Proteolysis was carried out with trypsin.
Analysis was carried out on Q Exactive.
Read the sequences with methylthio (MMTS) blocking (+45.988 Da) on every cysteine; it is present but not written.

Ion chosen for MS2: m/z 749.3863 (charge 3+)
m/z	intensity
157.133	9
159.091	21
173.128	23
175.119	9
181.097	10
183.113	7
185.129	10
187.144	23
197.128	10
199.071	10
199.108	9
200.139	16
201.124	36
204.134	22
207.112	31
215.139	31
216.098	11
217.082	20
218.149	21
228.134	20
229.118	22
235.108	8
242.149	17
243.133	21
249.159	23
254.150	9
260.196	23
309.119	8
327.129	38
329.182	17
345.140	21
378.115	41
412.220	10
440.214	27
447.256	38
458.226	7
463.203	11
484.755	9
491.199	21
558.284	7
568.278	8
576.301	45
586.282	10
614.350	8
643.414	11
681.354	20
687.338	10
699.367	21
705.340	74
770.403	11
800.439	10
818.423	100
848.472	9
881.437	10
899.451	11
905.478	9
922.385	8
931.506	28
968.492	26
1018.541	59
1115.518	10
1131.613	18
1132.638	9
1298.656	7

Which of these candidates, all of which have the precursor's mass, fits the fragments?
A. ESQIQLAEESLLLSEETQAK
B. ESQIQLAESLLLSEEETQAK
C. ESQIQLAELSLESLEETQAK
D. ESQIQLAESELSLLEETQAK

Which one? D, ESQIQLAESELSLLEETQAK.

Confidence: firm, 99%
Peak assignments: 157.133 = LA-CO internal, 185.129 = LA internal, 199.071 = b2-H2O, 200.139 = y2-H2O, 201.124 = y2-NH3, 215.139 = EL-CO internal, 216.098 = SQ internal, 217.082 = b2, 218.149 = y2, 242.149 = QI internal, 243.133 = EL internal, 327.129 = b3-H2O, 329.182 = y3-NH3, 345.140 = b3, 440.214 = b4-H2O, 447.256 = y4, 458.226 = b4, 558.284 = y5-H2O, 576.301 = y5, 586.282 = b5, 681.354 = b6-H2O, 699.367 = b6, 705.340 = y6, 770.403 = b7, 818.423 = y7, 881.437 = b8-H2O, 899.451 = b8, 931.506 = y8, 1018.541 = y9, 1115.518 = b10, 1131.613 = y10